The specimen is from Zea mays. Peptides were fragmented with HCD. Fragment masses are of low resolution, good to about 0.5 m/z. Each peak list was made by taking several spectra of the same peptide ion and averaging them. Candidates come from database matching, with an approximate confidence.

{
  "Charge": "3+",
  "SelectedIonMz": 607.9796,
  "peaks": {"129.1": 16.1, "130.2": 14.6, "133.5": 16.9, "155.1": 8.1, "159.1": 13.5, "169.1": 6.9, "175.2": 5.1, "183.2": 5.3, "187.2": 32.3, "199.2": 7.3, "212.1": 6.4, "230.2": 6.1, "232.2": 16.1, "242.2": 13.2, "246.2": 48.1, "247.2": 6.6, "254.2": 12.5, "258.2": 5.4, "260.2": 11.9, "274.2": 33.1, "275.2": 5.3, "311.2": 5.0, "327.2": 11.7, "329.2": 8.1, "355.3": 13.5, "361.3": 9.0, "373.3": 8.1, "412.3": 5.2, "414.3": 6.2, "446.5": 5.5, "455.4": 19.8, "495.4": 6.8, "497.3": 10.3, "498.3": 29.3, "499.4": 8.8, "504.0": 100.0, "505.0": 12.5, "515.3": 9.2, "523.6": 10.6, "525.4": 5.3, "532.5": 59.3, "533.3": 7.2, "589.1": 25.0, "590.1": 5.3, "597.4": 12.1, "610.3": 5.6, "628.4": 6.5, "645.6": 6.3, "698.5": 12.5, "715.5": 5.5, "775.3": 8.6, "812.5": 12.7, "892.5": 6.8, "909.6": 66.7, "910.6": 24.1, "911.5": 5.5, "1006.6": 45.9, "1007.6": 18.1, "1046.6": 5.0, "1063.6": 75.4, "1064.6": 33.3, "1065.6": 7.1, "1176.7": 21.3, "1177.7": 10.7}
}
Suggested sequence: SWTGTIIGPPNTVHEGR
Estimated confidence: 0.99
PTMs: none | Monoisotopic mass: 1820.9169 Da | Intensity explained: 73% | Bonds covered: 13 of 16
Explained peaks:
| m/z | ion |
|---|---|
| 175.2 | y1 |
| 232.2 | y2 |
| 361.3 | y3 |
| 498.3 | y4 |
| 597.4 | y5 |
| 698.5 | y6 |
| 812.5 | y7 |
| 909.6 | y8 |
| 455.4 | y8++ |
| 1006.6 | y9 |
| 504.0 | y9++ |
| 1063.6 | y10 |
| 532.5 | y10++ |
| 355.3 | y10+++ |
| 1176.7 | y11 |
| 589.1 | y11++ |
| 645.6 | y12++ |
| 775.3 | y15++ |
| 274.2 | b2 |
| 533.3 | b5 |
| 892.5 | y8-NH3 |
| 1046.6 | y10-NH3 |
| 715.5 | y14-H2O++ |
| 414.3 | b4-H2O |
| 515.3 | b5-H2O |
| 628.4 | b6-H2O |
| 246.2 | a2 |
| 159.1 | Imm-W |
| 499.4 | y4 isotope |
| 910.6 | y8 isotope |
| 1007.6 | y9 isotope |
| 1064.6 | y10 isotope |
| 1177.7 | y11 isotope |